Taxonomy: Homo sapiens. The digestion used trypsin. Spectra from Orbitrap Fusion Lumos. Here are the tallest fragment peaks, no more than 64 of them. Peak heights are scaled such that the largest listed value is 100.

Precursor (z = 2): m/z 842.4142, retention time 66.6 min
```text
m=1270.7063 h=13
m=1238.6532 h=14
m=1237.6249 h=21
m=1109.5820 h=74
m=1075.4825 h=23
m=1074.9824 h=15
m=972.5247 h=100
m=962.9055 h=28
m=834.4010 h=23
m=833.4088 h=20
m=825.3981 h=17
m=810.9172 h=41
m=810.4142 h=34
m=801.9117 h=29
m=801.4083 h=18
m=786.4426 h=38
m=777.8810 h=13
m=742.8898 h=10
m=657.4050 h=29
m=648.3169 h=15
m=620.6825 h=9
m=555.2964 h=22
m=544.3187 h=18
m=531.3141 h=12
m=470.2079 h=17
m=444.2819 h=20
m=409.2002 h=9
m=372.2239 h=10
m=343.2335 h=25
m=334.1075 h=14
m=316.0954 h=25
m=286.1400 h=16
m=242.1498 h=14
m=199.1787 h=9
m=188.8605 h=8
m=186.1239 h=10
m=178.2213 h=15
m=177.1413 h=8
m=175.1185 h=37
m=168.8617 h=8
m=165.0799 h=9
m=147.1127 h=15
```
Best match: EGM[Oxidation]LQHWELGQALR
Confidence: 0.99
Molecular formula: C73H114N22O22S
Theoretical neutral mass: 1682.8199 Da
Mass error: -3.6 ppm
Matched intensity: 55%
Protein match: Lysosomal acid phosphatase (ACP2, P11117)
Protein's organism: Homo sapiens
Order not shown by the fragments: G2-M3, G10-L13
Matched peaks:
mz,ion
175.1185,y1
544.3187,y5
657.4050,y6
786.4426,y7
972.5247,y8
1109.5820,y9
555.2964,y9++
1237.6249,y10
777.8810,y13++
334.1075,b3
316.0954,b3-H2O
810.4142,precursor-CH4SO++
833.4088,precursor-H2O++
242.1498,internal LQ
810.9172,precursor-CH4SO++ 13C